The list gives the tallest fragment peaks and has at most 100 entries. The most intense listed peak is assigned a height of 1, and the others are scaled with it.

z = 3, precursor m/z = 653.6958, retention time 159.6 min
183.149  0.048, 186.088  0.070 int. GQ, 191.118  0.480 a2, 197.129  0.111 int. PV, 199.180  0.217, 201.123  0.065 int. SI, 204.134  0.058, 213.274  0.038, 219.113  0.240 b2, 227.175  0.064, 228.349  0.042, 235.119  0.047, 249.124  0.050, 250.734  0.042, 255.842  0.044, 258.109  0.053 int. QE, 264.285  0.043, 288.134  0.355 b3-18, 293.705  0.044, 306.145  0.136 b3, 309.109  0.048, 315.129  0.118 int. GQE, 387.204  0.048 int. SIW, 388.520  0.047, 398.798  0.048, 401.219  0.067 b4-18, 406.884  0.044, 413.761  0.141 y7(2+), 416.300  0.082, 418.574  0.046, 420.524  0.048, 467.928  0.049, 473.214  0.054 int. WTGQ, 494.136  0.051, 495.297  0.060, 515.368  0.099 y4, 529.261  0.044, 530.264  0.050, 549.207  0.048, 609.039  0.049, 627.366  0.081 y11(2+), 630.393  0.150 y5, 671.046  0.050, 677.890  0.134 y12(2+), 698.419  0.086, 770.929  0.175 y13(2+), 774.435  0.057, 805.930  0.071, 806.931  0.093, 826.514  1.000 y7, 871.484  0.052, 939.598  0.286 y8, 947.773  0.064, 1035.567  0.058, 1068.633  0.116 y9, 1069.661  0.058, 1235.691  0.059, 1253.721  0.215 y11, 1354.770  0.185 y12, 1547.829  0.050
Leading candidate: AFSIWTGQELPVDLVRK
Certainty: almost certain, 99%
Modified residues: none
Precursor mass error: +1.5 ppm
Matched intensity: 67%
Bond coverage: 10 of 16
Source protein: Shikimate dehydrogenase (NADP(+)) (aroE, Q8KBH8)
Taxon: Chlorobaculum tepidum
Precursor neutral mass: 1958.066 Da
Stretches of unproven order: A1-F2, G7-Q8, P11-V12, L14-K17

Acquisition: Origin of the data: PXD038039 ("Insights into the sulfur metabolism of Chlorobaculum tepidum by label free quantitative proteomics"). The sample analysed here came from Chlorobaculum tepidum TLS. enzyme=trypsin. Fragmentation mode: HCD.